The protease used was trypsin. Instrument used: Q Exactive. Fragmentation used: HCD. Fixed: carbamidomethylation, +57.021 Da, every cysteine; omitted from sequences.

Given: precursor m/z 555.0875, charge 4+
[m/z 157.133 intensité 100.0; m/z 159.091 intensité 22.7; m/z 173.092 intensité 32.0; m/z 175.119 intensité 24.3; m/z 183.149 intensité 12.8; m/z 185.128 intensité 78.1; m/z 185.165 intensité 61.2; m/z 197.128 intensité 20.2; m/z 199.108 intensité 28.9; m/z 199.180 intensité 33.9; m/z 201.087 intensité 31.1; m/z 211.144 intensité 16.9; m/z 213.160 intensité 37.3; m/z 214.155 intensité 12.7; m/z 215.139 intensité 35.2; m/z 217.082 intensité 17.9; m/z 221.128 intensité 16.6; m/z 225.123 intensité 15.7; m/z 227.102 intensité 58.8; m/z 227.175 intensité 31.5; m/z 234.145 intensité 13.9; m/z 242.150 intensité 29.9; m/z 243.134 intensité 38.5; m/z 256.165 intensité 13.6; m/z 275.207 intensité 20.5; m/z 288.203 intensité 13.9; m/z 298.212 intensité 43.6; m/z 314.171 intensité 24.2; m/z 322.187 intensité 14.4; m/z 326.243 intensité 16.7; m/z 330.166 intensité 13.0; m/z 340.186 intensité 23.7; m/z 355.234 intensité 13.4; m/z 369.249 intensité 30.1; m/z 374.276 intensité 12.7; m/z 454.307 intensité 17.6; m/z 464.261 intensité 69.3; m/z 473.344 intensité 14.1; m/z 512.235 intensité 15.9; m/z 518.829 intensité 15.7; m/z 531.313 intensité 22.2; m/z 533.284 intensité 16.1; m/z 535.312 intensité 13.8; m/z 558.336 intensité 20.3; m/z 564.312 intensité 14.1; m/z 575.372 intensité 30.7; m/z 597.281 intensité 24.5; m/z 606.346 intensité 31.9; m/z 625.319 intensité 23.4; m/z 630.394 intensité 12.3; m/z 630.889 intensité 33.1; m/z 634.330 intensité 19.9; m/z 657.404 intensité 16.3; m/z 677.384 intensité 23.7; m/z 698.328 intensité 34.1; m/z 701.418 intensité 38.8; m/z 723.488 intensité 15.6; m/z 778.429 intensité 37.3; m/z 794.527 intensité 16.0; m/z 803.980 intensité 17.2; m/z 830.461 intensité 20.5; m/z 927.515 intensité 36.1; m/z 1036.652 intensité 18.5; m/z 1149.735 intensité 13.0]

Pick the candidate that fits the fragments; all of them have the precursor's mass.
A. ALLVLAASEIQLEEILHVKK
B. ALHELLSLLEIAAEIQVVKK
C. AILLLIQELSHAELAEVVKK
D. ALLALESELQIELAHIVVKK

It is D, ALLALESELQIELAHIVVKK. Per candidate, the matched b and y ions number 5 for A, 6 for B, 5 for C and 14 for D.

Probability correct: 99%
Peak labels:
m/z 157.133: a(2)
m/z 185.128: b(2)
m/z 298.212: b(3)
m/z 630.889: y(11)-NH3 2+
m/z 575.372: y(10) 2+
m/z 369.249: b(4)
m/z 275.207: y(2)
m/z 1036.652: y(9)
m/z 454.307: y(8) 2+
m/z 803.980: y(14) 2+
m/z 794.527: y(7)
m/z 518.829: y(9) 2+
m/z 723.488: y(6)
m/z 322.187: internal-LAH
m/z 473.344: y(4)
m/z 355.234: internal-LQI
m/z 330.166: internal-LES
m/z 1149.735: y(10)
m/z 374.276: y(3)
m/z 630.394: y(11)-H2O 2+
Probably co-isolated: AELMMPLVTAATSLSK, charge 3, m/z 554.97; its peaks: b(2) 201.087, y(2) 234.145, b(3) 314.171, y(6) 606.346, y(7) 677.384, y(8) 778.429